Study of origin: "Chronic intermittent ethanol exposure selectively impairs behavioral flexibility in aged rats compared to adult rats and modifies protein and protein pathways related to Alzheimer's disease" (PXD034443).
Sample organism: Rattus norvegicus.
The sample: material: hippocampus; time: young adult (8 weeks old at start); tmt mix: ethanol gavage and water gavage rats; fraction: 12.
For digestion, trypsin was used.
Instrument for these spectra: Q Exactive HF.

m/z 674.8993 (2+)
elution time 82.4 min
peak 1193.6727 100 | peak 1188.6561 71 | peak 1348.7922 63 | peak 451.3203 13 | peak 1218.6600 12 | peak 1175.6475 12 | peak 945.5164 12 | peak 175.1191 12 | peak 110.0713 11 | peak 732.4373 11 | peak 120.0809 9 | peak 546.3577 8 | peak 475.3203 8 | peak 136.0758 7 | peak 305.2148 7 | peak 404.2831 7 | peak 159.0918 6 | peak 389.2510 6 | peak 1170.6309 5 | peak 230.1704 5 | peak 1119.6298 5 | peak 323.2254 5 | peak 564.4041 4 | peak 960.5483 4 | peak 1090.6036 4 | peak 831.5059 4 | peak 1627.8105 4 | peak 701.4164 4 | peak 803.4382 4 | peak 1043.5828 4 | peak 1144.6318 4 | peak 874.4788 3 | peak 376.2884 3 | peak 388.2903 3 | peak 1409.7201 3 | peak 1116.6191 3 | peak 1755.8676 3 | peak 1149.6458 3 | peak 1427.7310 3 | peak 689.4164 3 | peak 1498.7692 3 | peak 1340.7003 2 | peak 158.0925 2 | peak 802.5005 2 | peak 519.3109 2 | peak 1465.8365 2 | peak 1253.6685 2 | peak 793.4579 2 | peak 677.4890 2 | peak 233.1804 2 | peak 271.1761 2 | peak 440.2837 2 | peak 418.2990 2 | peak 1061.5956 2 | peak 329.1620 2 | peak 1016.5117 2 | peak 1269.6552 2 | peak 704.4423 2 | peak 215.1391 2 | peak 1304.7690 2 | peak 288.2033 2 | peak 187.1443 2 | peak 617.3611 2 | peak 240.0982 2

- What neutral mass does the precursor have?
  Neutral mass = 2 × (m/z − 1.00728) = 1347.784 Da.

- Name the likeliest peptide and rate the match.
  (tmtpro)-VAAWVETLR
Probability correct: 0.99
Also possible: none

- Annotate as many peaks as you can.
  precursor (1348.79), y8 (945.52), y1 (175.12), b4 (732.44), b3 (546.36), b2 (475.32), intact tag (305.21), b1 (404.28), immonium W (159.09), y3 (389.25), b6 (960.55), b5 (831.51), y6 (803.44), b7-18 (1043.58), y7 (874.48), a1 (376.29), y1-17 (158.09), y2-17 (271.18), b7 (1061.60), AAW internal (329.16), a4 (704.44), y2 (288.20), y5 (617.36)

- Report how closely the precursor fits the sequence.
  The m/z calculates to 674.8990, so the error is +0.4 ppm.

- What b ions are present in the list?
  b1, b2, b3, b4, b5, b6 and b7.